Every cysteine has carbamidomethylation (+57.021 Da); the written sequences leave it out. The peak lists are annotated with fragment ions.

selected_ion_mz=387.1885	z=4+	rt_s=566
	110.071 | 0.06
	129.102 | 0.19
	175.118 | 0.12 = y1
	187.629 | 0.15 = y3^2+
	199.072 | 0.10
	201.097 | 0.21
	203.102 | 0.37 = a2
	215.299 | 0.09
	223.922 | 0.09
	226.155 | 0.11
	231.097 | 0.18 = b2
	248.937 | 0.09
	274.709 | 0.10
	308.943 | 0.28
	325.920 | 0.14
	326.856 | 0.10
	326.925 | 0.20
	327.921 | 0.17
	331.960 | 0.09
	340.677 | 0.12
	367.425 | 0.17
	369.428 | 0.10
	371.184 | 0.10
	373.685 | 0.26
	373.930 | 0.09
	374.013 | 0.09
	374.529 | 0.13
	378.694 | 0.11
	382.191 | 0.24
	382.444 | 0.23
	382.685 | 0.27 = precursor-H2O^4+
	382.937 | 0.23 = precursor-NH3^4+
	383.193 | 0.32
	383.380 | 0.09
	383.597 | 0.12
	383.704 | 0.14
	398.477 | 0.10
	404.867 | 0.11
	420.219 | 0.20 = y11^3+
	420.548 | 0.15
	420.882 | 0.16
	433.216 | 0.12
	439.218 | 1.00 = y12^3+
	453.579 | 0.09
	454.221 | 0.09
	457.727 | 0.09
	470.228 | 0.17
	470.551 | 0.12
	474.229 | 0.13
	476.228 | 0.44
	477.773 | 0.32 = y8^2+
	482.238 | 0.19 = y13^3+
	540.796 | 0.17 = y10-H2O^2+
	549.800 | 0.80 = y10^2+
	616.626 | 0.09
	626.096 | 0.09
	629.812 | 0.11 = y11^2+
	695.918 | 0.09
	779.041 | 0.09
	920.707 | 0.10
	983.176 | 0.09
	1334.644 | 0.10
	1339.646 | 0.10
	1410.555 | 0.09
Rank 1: TEGCGSPKPEEAKR (99%)
Monoisotopic mass: 1544.7253 Da
Explained intensity: 37%
Precursor neutral mass: 1544.725 Da
Residues the ladder does not order: G5-S6, P7-E11, A12-K13

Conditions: Recorded for this sample: run type: standard. MS2 fragmentation method: HCD. The sample consists of synthetic peptides.